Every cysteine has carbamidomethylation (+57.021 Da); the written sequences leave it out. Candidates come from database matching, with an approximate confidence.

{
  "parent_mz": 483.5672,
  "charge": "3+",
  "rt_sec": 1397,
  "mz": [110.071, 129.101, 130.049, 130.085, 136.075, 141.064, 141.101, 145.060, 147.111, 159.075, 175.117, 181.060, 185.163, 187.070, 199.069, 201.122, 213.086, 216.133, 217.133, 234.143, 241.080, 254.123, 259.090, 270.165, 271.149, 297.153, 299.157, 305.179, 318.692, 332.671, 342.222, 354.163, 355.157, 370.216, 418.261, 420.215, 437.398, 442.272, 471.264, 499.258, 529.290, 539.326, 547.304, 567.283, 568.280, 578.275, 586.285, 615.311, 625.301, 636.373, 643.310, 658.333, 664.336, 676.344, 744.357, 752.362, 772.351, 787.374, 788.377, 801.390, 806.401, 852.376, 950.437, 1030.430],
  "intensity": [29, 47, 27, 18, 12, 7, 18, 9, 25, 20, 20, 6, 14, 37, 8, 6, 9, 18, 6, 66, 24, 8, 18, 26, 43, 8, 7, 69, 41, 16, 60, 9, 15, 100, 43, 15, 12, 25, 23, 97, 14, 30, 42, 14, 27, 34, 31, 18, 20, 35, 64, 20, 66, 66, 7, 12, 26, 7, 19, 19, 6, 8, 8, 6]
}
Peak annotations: 129.101 [y1-H2O], 130.085 [y1-NH3], 136.075 [b2²⁺], 141.064 [internal-AS-H2O], 145.060 [internal-SG], 147.111 [y1], 159.075 [internal-AS], 187.070 [internal-GE], 201.122 [y4-NH3²⁺], 216.133 [y2-H2O], 234.143 [y2], 241.080 [internal-EE-H2O], 254.123 [b2-NH3], 259.090 [internal-EE], 271.149 [b2], 305.179 [y3], 342.222 [a3], 370.216 [b3], 418.261 [y4], 471.264 [a4], 499.258 [b4], 529.290 [y5-H2O], 547.304 [y5], 568.280 [b5-H2O], 586.285 [b5], 615.311 [a6], 625.301 [b6-H2O], 643.310 [b6], 658.333 [y6-H2O], 676.344 [y6], 744.357 [a7], 772.351 [b7], 787.374 [y7-H2O], 788.377 [y7-H2O 13C], 1030.430 [b9]
Best hit: RNVESGEEELASK as its M+1 isotope - 0.90
Mods: none
Formula: C58H98N18O25
Monoisotopic mass: 1446.6951 Da
Share of listed intensity explained: 67%
Protein: Serine/threonine-protein phosphatase PGAM5, mitochondrial (PGAM5, Q96HS1)

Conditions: This sample is of Homo sapiens origin. Digestion was done with trypsin. Note that fragmentation was by HCD.